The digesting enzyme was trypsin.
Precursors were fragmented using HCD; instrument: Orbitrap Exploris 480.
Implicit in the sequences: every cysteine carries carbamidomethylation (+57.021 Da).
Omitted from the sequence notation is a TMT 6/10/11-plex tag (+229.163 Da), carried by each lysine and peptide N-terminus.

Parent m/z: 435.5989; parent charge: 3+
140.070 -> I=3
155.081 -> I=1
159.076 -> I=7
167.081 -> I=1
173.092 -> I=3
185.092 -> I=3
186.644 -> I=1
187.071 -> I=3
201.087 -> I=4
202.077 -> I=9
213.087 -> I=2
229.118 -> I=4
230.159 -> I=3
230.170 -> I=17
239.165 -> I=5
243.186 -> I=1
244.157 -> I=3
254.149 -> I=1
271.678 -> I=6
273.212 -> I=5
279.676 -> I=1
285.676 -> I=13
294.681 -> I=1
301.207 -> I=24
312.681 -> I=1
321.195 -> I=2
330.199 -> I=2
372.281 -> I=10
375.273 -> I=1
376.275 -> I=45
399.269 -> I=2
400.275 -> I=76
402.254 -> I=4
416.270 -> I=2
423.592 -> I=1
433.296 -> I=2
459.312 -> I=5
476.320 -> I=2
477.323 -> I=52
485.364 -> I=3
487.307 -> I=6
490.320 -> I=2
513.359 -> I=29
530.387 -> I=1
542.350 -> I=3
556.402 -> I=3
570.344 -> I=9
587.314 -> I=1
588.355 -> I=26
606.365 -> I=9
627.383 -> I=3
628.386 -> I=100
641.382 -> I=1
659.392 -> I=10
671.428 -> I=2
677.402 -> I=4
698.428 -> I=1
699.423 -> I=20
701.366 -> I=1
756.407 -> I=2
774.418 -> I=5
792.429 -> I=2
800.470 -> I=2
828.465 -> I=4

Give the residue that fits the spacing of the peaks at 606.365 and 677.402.
The two peaks differ by 71.037; this matches alanine (A), residue mass 71.037.

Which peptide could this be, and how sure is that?
AVIDAETK
Assignment confidence: confident, 99%

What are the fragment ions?
- 159.076: int(DA-CO)
- 173.092: int(AE-CO)
- 187.071: int(DA)
- 201.087: int(AE)
- 229.118: int(ID)
- 230.159: y2-H2O++
- 230.170: tag ion
- 239.165: y2++
- 273.212: a1
- 294.681: y3-H2O++
- 301.207: b1
- 330.199: y4-H2O++
- 372.281: a2
- 376.275: y1
- 400.275: b2
- 459.312: y2-H2O
- 477.323: y2
- 485.364: a3
- 513.359: b3
- 588.355: y3-H2O
- 606.365: y3
- 628.386: b4
- 659.392: y4-H2O
- 671.428: a5
- 677.402: y4
- 699.423: b5
- 774.418: y5-H2O
- 792.429: y5
- 800.470: a6
- 828.465: b6

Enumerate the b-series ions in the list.
b1, b2, b3, b4, b5 and b6.